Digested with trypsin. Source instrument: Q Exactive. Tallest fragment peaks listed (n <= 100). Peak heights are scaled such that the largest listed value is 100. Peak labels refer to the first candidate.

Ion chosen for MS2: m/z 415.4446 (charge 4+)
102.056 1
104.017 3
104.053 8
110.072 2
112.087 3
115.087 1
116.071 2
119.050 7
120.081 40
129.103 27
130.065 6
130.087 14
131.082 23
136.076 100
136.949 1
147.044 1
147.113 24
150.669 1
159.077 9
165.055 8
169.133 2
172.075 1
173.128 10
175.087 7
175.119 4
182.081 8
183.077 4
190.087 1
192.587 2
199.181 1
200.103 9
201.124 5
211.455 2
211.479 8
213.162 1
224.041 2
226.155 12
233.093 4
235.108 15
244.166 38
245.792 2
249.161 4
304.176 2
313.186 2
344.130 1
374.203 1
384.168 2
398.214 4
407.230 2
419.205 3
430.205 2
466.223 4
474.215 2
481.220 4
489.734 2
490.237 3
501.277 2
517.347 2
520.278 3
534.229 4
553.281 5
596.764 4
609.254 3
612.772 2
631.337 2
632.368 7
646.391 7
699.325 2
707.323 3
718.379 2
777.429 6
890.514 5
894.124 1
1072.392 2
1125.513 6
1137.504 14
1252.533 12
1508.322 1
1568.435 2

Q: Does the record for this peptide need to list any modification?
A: Modifications to report: none.

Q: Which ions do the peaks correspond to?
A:
imm E 102.056
imm R-NH3 112.087
imm F 120.081
y1-H2O 129.103
y1-NH3 130.087
imm Y 136.076
y1 147.113
y2-H2O 226.155
a2 235.108
y2 244.166
internal-FR 304.176
y3 407.230
b3 419.205
y11³⁺ 466.223
y8-NH3²⁺ 481.220
y8²⁺ 489.734
b4 534.229
y6 707.323
y9 1125.513
b10 1252.533

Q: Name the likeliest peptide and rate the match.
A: DFRDFDRGENYPK
Conf.: 99%
Close rivals: n/a

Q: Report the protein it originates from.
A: 2,3-bisphosphoglycerate-independent phosphoglycerate mutase (gpmI, P39773), residues 276 to 288.

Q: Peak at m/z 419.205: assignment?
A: Ion: b3. m/z: 419.205. Corresponds to the first 3 residues (DFR), charge 1+.